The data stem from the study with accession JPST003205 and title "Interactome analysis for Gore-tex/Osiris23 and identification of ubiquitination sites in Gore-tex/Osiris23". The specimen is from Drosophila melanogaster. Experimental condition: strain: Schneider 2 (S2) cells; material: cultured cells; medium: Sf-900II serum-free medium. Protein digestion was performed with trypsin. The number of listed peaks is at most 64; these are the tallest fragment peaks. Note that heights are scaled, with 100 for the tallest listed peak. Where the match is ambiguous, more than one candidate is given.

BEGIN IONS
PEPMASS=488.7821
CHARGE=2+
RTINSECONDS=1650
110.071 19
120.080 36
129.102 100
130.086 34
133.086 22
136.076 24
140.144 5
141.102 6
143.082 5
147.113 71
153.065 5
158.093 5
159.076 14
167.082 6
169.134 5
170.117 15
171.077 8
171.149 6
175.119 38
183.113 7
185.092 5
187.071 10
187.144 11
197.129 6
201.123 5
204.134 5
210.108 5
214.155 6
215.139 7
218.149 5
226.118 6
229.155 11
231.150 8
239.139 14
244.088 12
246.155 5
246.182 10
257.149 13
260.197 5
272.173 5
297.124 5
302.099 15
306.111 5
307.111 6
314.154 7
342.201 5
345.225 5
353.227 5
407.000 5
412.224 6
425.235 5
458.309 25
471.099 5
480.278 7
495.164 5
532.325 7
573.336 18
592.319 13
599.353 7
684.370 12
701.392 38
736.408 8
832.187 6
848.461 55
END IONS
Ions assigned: y1 175.119, y3 345.225, y4 458.309, y5 573.336, y6 701.392, y7 848.461, y1-NH3 158.093, y6-NH3 684.370, int DLI 342.201, immonium F 120.080
Match: KFQDLIGR, very high
Error: -0.5 ppm
Share of listed intensity explained: 28%
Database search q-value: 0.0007